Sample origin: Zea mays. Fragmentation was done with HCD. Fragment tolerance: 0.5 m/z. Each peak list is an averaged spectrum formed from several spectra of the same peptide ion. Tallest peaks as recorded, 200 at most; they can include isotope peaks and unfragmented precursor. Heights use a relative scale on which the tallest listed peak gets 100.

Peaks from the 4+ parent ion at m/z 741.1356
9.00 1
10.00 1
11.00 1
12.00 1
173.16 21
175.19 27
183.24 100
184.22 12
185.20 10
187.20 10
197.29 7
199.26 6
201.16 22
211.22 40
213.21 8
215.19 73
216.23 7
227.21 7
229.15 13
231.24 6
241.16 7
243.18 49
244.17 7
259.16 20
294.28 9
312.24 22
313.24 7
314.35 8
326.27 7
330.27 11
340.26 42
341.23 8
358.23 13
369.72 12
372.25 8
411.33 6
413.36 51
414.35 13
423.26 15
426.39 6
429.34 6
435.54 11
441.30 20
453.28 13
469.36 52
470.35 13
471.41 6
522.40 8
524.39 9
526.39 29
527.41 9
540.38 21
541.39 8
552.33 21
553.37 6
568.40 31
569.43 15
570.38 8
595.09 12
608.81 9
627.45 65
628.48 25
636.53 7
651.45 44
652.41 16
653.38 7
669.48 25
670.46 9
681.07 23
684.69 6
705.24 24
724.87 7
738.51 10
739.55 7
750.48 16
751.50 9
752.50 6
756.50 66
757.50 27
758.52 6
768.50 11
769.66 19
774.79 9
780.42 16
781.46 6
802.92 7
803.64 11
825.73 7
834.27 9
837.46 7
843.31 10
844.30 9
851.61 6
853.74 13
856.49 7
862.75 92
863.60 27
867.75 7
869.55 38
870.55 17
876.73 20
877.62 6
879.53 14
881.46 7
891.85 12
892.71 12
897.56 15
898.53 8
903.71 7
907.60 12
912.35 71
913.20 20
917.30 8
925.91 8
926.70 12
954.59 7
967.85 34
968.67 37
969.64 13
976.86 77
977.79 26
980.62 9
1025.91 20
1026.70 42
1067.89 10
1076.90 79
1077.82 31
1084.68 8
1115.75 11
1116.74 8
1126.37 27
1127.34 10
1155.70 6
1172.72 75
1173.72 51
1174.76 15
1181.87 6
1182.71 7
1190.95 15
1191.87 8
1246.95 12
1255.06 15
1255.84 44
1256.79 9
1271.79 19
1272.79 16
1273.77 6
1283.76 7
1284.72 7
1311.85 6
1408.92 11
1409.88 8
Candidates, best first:
- LEPIEEVTVEVGEEHVGFVLETITHR (0.99)
Modified residues: none
Share of listed intensity explained: 48%
Bonds covered: 23 of 25
Labelled peaks: 175.19 = y1 +R | 312.24 = y2 +H | 413.36 = y3 +T | 526.39 = y4 +I | 627.45 = y5 +T | 314.35 = y5++ | 756.50 = y6 +E | 869.55 = y7 +L | 435.54 = y7++ | 968.67 = y8 +V | 1115.75 = y9 +F | 1172.72 = y10 +G | 1271.79 = y11 +V | 636.53 = y11++ | 1408.92 = y12 +H | 769.66 = y13++ +E | 834.27 = y14++ +E | 862.75 = y15++ +G | 912.35 = y16++ +V | 976.86 = y17++ +E | 651.45 = y17+++ | 1076.90 = y19++ +TV | 1126.37 = y20++ +V | 1190.95 = y21++ +E | 1311.85 = y23++ +IE | 243.18 = b2 +LE | 340.26 = b3 +P | 453.28 = b4 +I | 294.28 = y2-H2O | 738.51 = y6-H2O | 851.61 = y7-H2O | 1155.70 = y10-NH3 | 768.50 = b14-H2O++ | 215.19 = a2 | 414.35 = y3 13C | 527.41 = y4 13C | 628.48 = y5 13C | 757.50 = y6 13C | 870.55 = y7 13C | 969.64 = y8 13C | 1116.74 = y9 13C | 1173.72 = y10 13C | 1272.79 = y11 13C | 1409.88 = y12 13C